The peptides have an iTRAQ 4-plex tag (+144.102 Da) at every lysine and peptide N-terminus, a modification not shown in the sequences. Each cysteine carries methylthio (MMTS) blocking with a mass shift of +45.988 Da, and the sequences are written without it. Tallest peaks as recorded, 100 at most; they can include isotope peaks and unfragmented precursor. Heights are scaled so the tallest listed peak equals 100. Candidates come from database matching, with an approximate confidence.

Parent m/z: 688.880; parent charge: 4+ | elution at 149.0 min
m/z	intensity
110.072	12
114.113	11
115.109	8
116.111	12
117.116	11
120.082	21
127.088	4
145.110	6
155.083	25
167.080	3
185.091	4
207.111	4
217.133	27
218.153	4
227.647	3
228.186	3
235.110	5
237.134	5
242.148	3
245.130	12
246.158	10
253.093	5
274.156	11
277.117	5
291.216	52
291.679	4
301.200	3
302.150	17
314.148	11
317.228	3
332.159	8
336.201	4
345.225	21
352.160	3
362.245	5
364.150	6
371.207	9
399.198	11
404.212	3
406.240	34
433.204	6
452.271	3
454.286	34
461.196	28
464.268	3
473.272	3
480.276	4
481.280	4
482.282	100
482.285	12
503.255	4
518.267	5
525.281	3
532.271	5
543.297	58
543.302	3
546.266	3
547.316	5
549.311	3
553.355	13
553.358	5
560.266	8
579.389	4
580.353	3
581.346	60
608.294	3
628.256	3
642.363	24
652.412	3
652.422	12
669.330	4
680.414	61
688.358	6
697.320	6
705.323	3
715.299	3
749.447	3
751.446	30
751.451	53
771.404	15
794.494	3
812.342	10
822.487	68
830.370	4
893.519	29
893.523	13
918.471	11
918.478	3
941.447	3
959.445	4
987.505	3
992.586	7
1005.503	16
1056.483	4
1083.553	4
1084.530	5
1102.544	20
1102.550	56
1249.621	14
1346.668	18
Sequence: TVHVVAAAVLPGFPFPSFEVHDK (99%)
Modified residues: only the fixed ones | Theoretical neutral mass: 2751.4992 Da | Share of listed intensity explained: 63% | Cleavages seen: 20 of 22 | Observed mass: 2751.491 Da | Order not fixed by the main ion series: P11-F13
Labelled peaks:
m/z 822.487: b7
m/z 680.414: b5
m/z 581.346: b4
m/z 1102.550: y8
m/z 751.451: b6
m/z 291.216: y1
m/z 406.240: y2
m/z 454.286: a3
m/z 461.196: int PSFE
m/z 642.363: y4
m/z 345.225: b2
m/z 120.082: imm. F
m/z 1346.668: y10
m/z 302.150: int PGF
m/z 1005.503: y7
m/z 771.404: y5
m/z 1249.621: y9
m/z 893.523: b8
m/z 553.355: b10^2+
m/z 652.422: a5
m/z 110.072: imm. H
m/z 116.111: reporter ion
m/z 482.285: b3
m/z 114.113: reporter ion
m/z 117.116: reporter ion
m/z 399.198: int PGFP
m/z 314.148: int FPS-H2O
m/z 246.158: b1
m/z 560.266: int PSFEV
m/z 115.109: reporter ion
m/z 332.159: int FPS
m/z 992.586: b9
m/z 697.320: int PSFEVH
m/z 237.134: int VH
m/z 253.093: int HD
m/z 277.117: int FE
m/z 1084.530: y8-H2O
m/z 336.201: int VHV
m/z 185.091: int PS
m/z 503.255: y7^2+
m/z 987.505: y7-H2O
m/z 464.268: b3-H2O
m/z 794.494: a7
m/z 918.478: y6
m/z 242.148: int VAA
m/z 705.323: int PFPSFE
m/z 317.228: a2
m/z 543.302: y3
m/z 167.080: int PS-H2O
m/z 546.266: int PGFPF
m/z 525.281: y3-H2O
m/z 352.160: int VHD

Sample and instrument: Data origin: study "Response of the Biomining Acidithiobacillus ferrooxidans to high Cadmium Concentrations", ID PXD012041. Taxon: Acidithiobacillus ferrooxidans ATCC 53993. Sample details: strain: ATCC 53993; material: cells; itraq mix: control (114), adapted to 100 mM CdSO4 (115), 60 min shock in 75 mM CdSO4 (116). The sample was digested using trypsin. Note that the instrument was TripleTOF 5600.